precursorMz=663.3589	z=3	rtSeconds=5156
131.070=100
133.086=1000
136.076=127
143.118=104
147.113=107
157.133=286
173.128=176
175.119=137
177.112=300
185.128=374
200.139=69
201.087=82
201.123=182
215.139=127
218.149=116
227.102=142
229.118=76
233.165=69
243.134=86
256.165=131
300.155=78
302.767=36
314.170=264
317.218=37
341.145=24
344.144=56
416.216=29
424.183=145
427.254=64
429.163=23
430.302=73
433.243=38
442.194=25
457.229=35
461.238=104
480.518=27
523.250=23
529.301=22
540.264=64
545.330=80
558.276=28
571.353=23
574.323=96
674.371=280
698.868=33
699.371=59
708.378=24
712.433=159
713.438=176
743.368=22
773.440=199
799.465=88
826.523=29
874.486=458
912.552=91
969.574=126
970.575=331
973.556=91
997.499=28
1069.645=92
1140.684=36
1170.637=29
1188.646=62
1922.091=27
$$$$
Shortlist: {"IAELFPEGGTVTVEDLVAK": "99%"}
Modifications: none; Formula: C90H146N20O30; Theoretical neutral mass: 1987.0514 Da; Precursor error: +1.8 ppm; Matched intensity: 42%; Bond coverage: 14 of 18; Measured neutral mass: 1987.055 Da; Stretches of unproven order: I1-A2, P6-E7, G8-T10
Fragment annotation: y1 +K 147.113 | y2 +A 218.149 | y3 +V 317.218 | y4 +L 430.302 | y5 +D 545.330 | y6 +E 674.371 | y7 +V 773.440 | y8 +T 874.486 | y9 +V 973.556 | y12 +GGT 1188.646 | b2 +IA 185.128 | b3 +E 314.170 | b4 +L 427.254 | b5 +F 574.323 | y2-H2O 200.139 | y2-NH3 201.123 | y12-H2O 1170.637 | y14-H2O 2+ 698.868 | b10-H2O 997.499 | a2 157.133 | int PEGG 341.145 | int VED 344.144 | int PEGGT 442.194 | int VEDL 457.229 | int AELF 461.238

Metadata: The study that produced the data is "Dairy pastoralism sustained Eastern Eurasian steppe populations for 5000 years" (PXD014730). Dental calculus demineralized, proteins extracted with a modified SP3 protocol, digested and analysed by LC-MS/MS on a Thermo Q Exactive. Conditions of this sample: organism: Homo sapiens (ancient); material: dental calculus; extract: demineralized, SP3 protein extraction. Digestion of the proteins employed trypsin. Instrument | Q Exactive.